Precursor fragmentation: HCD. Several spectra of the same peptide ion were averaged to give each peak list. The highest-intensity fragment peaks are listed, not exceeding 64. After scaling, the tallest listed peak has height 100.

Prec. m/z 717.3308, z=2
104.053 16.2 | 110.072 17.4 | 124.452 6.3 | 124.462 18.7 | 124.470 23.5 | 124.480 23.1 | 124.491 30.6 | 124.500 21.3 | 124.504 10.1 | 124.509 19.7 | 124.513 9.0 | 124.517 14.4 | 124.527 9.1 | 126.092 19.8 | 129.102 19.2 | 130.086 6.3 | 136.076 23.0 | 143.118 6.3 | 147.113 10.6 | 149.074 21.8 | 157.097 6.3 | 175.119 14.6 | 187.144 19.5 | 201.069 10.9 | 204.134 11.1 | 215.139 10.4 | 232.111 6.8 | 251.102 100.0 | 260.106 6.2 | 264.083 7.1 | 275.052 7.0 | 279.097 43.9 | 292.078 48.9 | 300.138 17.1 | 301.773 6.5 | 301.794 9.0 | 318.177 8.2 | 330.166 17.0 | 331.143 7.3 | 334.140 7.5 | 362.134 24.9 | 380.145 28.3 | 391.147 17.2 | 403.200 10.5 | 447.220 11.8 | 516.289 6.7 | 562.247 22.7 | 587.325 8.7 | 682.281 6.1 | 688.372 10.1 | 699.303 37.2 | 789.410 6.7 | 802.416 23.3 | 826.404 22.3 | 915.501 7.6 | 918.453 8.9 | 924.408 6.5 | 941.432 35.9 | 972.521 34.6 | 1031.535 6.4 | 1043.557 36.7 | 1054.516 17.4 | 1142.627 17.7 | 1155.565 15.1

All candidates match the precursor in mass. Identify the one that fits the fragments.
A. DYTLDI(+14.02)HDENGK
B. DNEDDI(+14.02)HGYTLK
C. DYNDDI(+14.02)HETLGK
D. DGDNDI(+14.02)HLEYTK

Candidate A. In terms of matched b and y ions, the counts are 12 for A, 1 for B, 4 for C and 2 for D.

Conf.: 99%
Annotation: 110.07 -> Imm-H | 129.10 -> y1-H2O | 130.09 -> y1-NH3 | 136.08 -> Imm-Y | 147.11 -> y1 | 187.14 -> internal TL-CO | 204.13 -> y2 | 215.14 -> internal TL | 251.10 -> a2 | 279.10 -> b2 | 318.18 -> y3 | 330.17 -> internal TLD | 362.13 -> b3-H2O | 380.15 -> b3 | 447.22 -> y4 | 562.25 -> y5 | 682.28 -> y6-NH3 | 699.30 -> y6 | 826.40 -> y7 | 924.41 -> y8-NH3 | 941.43 -> y8 | 1054.52 -> y9 | 1155.57 -> y10